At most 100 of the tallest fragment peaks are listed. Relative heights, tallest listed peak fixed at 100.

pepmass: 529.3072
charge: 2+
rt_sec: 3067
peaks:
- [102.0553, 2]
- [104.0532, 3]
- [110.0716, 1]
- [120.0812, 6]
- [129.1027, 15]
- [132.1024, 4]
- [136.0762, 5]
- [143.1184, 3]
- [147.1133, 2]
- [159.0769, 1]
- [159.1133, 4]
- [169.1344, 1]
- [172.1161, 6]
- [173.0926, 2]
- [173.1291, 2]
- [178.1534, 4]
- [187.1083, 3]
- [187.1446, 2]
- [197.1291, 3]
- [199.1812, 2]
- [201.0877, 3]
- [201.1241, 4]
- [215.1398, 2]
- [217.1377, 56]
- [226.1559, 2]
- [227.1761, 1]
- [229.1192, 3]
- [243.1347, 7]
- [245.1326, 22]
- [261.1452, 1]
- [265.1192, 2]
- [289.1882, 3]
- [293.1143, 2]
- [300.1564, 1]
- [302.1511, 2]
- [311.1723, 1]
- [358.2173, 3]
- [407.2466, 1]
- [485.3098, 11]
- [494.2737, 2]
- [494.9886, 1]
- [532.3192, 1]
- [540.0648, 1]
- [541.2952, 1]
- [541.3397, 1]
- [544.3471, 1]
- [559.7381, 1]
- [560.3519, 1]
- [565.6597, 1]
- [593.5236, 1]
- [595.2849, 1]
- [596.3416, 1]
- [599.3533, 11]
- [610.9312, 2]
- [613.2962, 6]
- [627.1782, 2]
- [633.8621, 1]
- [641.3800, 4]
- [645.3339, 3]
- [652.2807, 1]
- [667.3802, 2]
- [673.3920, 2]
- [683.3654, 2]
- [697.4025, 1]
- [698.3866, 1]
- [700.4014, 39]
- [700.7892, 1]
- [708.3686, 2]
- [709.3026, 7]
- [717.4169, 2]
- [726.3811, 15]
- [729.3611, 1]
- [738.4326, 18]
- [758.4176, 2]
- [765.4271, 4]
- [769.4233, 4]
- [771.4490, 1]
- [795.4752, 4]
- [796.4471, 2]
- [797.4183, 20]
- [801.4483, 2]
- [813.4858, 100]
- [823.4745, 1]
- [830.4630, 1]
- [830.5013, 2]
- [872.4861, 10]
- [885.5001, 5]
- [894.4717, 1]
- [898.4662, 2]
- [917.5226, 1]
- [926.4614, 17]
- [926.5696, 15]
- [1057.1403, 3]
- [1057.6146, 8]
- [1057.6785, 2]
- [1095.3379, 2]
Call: MILTNPVAAK
ID confidence: 99%
Alternatives: none
Mods: none
Formula: C47H84N12O13S
Bond coverage: 7 of 9
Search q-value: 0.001
Source protein: Testin (TES, Q9UGI8)
Residues: 92-101
Measured neutral mass: 1056.600 Da
Order taken from the database: P6-V7
Peak identities:
y8: 813.49
a2: 217.14
y7: 700.40
b2: 245.13
y1-H2O: 129.10
y9: 926.57
y5: 485.31
y6: 599.35
p: 1057.61
y8-H2O: 795.48
b7: 769.42
y2-NH3: 201.12
imm. M: 104.05
b3: 358.22
y3: 289.19
PV internal: 197.13
LT internal: 215.14
IL-CO internal: 199.18
LT-CO internal: 187.14
y1: 147.11
IL internal: 227.18
NPV internal: 311.17
PV-CO internal: 169.13
b9-NH3: 894.47
y8^2: 407.25

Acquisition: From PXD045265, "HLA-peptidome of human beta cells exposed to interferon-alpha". Derived from Homo sapiens. Conditions of this sample: strain: ECN90 beta-cell line; material: pancreatic beta cells; treatment: interferon-alpha; fraction: odd HPLC fractions pool. No protease was used to prepare these peptides. Instrument for these spectra: Q Exactive HF.